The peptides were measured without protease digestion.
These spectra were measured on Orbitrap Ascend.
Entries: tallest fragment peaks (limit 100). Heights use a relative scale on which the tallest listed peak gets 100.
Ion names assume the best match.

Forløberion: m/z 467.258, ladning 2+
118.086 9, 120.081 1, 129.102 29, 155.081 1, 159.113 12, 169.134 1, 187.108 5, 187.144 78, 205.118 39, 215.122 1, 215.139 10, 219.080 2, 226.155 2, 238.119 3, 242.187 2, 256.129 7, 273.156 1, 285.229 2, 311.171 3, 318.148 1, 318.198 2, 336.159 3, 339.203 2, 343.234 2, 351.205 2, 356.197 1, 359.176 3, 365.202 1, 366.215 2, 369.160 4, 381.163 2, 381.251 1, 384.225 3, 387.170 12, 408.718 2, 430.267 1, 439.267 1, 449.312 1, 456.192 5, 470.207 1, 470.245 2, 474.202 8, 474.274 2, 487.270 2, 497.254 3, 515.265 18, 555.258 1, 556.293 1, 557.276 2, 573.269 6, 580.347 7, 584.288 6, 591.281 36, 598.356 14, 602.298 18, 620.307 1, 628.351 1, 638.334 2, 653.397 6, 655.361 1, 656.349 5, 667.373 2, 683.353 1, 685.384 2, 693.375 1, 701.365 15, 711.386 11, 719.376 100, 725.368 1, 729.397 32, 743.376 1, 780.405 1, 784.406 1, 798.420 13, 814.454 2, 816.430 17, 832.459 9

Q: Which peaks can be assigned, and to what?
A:
118.086: y1
155.081: internal PG
187.108: y2-H2O
187.144: a2
205.118: y2
215.139: b2
219.080: internal MS
226.155: internal KP
238.119: internal PGT-H2O
242.187: internal LK
256.129: internal PGT
318.148: y3-H2O
336.159: y3
343.234: b3
356.197: b7-H2O++
365.202: b7++
384.225: internal KPGT
387.170: internal PGTM
408.718: b8++
474.202: internal PGTMS
573.269: y6-H2O
580.347: b6-H2O
591.281: y6
598.356: b6
701.365: y7-H2O
711.386: b7-H2O
719.376: y7
729.397: b7
798.420: b8-H2O
814.454: y8-H2O
816.430: b8
832.459: y8

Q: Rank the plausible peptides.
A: TLKPGTMSV
Probability correct: 0.99

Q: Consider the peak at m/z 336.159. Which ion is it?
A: The annotation at m/z 336.159 is y3, which stands for the last 3 residues (MSV), charge 1+.

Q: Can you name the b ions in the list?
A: b2, b3, b6, b7 and b8.

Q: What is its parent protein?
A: Tyrosine-protein kinase Lyn (LYN, P07948), residues 276 to 284.